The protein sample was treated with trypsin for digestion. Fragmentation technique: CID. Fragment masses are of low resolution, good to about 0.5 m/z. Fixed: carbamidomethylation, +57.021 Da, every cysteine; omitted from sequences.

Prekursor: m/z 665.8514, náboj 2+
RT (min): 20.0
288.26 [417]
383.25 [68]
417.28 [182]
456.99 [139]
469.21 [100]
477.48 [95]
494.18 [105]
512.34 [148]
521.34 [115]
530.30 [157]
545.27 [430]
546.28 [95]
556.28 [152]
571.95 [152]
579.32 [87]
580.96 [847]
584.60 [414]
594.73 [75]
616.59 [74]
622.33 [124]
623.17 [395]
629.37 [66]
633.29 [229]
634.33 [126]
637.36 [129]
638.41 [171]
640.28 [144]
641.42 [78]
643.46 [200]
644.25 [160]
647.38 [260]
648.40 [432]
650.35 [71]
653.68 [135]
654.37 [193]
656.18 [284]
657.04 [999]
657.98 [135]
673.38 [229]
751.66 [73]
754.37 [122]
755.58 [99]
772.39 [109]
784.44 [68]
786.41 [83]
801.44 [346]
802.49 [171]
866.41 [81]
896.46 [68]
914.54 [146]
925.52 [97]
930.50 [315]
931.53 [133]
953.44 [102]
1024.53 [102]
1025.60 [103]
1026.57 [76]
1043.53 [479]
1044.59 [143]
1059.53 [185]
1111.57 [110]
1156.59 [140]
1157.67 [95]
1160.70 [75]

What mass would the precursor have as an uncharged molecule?
From (m/z − 1.00728) × 2 we get 1329.688 Da.

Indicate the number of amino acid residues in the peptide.
It contains 11 residues.

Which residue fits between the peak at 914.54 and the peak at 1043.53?
The residue mass of glutamate (E) is 129.04, which matches the gap of 128.99.

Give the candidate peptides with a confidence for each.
{"GLTEEQKQEIR": 0.99}

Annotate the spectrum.
y2 288.26
b4-H2O 383.25
y3 417.28
b5 or y8(2+) 530.30
y4 545.27
y4 M+1 546.28
y9(2+) 580.96
y10(2+) 637.36
b6-H2O 640.28
p-H2O(2+) 657.04
y5 673.38
y6-NH3 784.44
b7 786.41
y6 801.44
y6 M+1 802.49
b8-H2O 896.46
b8 914.54
y7 930.50
y7 M+1 931.53
b9 1043.53
b9 M+1 1044.59
y8 1059.53
b10 1156.59
b10 M+1 1157.67
y9 1160.70